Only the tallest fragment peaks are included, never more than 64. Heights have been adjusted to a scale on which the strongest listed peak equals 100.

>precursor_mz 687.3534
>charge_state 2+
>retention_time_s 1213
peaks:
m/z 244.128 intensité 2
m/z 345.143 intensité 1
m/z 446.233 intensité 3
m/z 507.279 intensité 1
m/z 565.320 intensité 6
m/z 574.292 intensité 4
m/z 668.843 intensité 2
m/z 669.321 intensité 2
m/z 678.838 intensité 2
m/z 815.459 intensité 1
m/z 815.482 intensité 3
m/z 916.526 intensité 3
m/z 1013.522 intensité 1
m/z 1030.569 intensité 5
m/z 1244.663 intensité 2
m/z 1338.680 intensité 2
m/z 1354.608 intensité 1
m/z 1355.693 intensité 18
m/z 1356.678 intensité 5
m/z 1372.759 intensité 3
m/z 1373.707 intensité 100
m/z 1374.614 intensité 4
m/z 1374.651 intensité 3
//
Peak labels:
mz,ion
446.233,y4+
574.292,y5+ +Q
815.482,y7+ +KL
916.526,y8+ +T
1030.569,y9+ +N
565.320,y10++ +V
1244.663,y11+ +D
244.128,y2-NH3+
1013.522,y9-NH3+
507.279,y9-NH3++
669.321,b6-H2O+
678.838,precursor-NH3++
1373.707,precursor+
Top candidate: EDVNTKLQNANK (confidence 0.99)
Modifications: none | Elemental formula: C56H96N18O22 | Share of listed intensity explained: 76% | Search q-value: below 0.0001 | Order not fixed by the main ion series: K6-L7, N9-K12

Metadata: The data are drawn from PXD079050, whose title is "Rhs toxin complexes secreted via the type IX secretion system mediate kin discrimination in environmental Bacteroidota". Derived from Chryseobacterium nematophagum. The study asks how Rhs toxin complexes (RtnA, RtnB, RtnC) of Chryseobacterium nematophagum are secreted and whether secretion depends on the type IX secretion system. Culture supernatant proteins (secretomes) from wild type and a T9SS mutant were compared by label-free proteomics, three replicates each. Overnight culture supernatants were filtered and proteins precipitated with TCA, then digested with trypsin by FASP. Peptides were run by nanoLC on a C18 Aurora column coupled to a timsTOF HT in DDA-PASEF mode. Experimental condition: material: culture supernatant (secreted proteins); genotype: wild type; time: overnight culture; extract: TCA precipitation. Peptides were generated by digestion with trypsin. Acquired on timsTOF HT.